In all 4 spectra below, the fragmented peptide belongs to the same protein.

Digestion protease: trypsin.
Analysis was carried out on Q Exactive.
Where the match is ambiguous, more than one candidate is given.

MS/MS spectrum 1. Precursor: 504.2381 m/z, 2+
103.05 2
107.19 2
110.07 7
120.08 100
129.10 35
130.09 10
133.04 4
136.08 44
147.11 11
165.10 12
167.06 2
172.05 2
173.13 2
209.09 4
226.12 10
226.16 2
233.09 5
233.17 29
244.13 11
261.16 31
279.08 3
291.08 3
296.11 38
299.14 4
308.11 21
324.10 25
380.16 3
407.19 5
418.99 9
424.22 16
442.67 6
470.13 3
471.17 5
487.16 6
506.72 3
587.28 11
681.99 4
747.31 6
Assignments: 120.08: F immonium | 129.10: y1-H2O | 130.09: y1-NH3 | 133.04: C(cam) immonium | 136.08: Y immonium | 147.11: y1 | 233.17: a2 | 244.13: y2-NH3 | 261.16: b2 | 296.11: C[Carbamidomethyl]Y-CO internal | 308.11: FC[Carbamidomethyl] internal | 324.10: C[Carbamidomethyl]Y internal | 407.19: y3-NH3 | 424.22: y3 | 487.16: C[Carbamidomethyl]YY internal | 587.28: y4 | 747.31: b5
Best candidate: IFC[Carbamidomethyl]YYNK
ID confidence: 0.98

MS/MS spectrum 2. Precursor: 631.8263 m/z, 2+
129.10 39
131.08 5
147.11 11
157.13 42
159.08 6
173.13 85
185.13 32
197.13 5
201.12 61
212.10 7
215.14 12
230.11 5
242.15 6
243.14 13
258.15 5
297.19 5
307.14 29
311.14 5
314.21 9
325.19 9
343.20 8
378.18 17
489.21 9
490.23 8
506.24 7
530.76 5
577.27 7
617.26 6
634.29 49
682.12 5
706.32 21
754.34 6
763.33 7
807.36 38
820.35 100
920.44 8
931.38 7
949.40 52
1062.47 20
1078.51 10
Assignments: 129.10: y1-H2O | 147.11: y1 | 157.13: a2 | 185.13: b2 | 212.10: AGT-H2O internal | 230.11: AGT internal | 242.15: b3 | 307.14: y2 | 325.19: b4-H2O | 343.20: b4 | 378.18: y3 | 489.21: y4-NH3 | 506.24: y4 | 530.76: y10-H2O++ | 706.32: y6 | 807.36: y7 | 920.44: y8
Best candidate: LAGTLTAEQAC[Carbamidomethyl]K
ID confidence: 0.99

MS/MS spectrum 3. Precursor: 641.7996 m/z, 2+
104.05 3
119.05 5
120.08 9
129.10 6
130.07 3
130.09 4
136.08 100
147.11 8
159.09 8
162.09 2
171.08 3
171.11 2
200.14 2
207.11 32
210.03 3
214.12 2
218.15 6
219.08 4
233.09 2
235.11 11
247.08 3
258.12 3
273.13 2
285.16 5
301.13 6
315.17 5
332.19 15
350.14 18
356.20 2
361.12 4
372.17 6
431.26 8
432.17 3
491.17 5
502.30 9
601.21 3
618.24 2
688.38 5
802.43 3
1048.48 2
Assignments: 104.05: M immonium | 129.10: y1-H2O | 130.09: y1-NH3 | 136.08: Y immonium | 147.11: y1 | 159.09: W immonium | 171.11: AV internal | 200.14: y2-H2O | 207.11: a2 | 214.12: VN internal | 218.15: y2 | 219.08: DM-CO internal | 235.11: b2 | 247.08: DM internal | 258.12: WA internal | 273.13: NW-CO internal | 285.16: AVN internal | 301.13: NW internal | 315.17: y3-NH3 | 332.19: y3 | 350.14: b3 | 356.20: AVNA internal | 361.12: DMN internal | 372.17: NWA internal | 431.26: y4 | 502.30: y5 | 688.38: y6 | 802.43: y7 | 1048.48: y9
Best candidate: YADMNWAVNAK
ID confidence: 0.99

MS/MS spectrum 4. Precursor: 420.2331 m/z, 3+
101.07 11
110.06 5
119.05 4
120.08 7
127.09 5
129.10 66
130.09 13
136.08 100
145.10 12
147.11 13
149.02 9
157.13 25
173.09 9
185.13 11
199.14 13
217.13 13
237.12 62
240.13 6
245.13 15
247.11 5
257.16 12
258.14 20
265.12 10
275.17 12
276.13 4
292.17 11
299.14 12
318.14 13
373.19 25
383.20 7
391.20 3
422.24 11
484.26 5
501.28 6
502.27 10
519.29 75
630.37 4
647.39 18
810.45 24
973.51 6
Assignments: 101.07: Q immonium | 120.08: F immonium | 129.10: y1-H2O | 130.09: y1-NH3 | 136.08: Y immonium | 145.10: AT-CO internal | 147.11: y1 | 157.13: a2 | 173.09: AT internal | 185.13: b2 | 217.13: PF-CO internal | 237.12: TY-CO internal | 245.13: PF internal | 247.11: TY-H2O internal | 257.16: y2-H2O | 258.14: y2-NH3 | 265.12: TY internal | 275.17: y2 | 276.13: FQ internal | 292.17: YK internal | 373.19: PFQ internal | 422.24: y3 | 501.28: y4-H2O | 502.27: y4-NH3 | 519.29: y4 | 630.37: y5-NH3 | 647.39: y5 | 810.45: y6 | 973.51: y7
Best candidate: IATYYKPFQK
ID confidence: 0.99

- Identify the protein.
  Uncharacterized protein (HMPREF9195_01512, A0AA87NTU1, Treponema medium).

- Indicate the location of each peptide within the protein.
  IFCYYNK (146-152), YADMNWAVNAK (302-312), LAGTLTAEQACK (394-405), IATYYKPFQK (411-420).

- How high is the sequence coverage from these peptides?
  40 of the 420 residues, or 10%.